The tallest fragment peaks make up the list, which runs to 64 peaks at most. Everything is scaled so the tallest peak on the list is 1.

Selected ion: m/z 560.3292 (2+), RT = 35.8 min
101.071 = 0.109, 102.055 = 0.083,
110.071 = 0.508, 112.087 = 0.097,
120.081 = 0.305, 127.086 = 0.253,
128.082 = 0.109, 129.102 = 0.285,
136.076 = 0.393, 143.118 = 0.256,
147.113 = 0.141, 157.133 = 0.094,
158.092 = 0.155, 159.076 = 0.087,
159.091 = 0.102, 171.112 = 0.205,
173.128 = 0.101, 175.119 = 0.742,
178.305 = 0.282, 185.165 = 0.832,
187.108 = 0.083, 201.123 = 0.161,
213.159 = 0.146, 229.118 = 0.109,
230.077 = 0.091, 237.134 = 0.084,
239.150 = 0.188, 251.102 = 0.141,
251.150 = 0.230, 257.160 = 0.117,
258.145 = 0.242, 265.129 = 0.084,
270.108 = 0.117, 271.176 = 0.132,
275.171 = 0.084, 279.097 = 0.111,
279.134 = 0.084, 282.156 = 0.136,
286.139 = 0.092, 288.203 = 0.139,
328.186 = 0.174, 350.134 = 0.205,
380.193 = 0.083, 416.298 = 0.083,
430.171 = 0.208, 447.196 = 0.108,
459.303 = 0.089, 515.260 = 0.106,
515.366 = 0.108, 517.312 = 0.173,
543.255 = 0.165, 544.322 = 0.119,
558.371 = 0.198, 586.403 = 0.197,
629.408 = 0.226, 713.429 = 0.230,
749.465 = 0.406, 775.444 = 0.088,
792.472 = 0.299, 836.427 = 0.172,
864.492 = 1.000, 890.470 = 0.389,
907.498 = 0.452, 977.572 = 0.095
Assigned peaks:
m/z 112.087: imm(R-NH3)
m/z 136.076: imm(Y)
m/z 158.092: y1-NH3
m/z 175.119: y1
m/z 185.165: a2
m/z 213.159: b2
m/z 271.176: y2-NH3
m/z 288.203: y2
m/z 328.186: b3
m/z 350.134: int DYA
m/z 459.303: y3
m/z 558.371: y4
m/z 629.408: y5
m/z 775.444: y6-NH3
m/z 792.472: y6
m/z 890.470: y7-NH3
m/z 907.498: y7
Putative IDs:
  VIDYAVK[+43.0058]IR, probability 90%
PTMs: carbamylation on K7 | Theoretical neutral mass: 1118.6448 Da | Share of listed intensity explained: 36% | Bond coverage: 7 of 8 | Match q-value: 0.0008 | Measured neutral mass: 1118.644 Da | Residues whose order the peaks leave open: V1-I2

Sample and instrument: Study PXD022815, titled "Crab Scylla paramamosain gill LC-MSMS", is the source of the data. Sample source (organism): Scylla paramamosain. The proteins underwent trypsin digestion. Instrument: Orbitrap Fusion Lumos; fragmentation: HCD.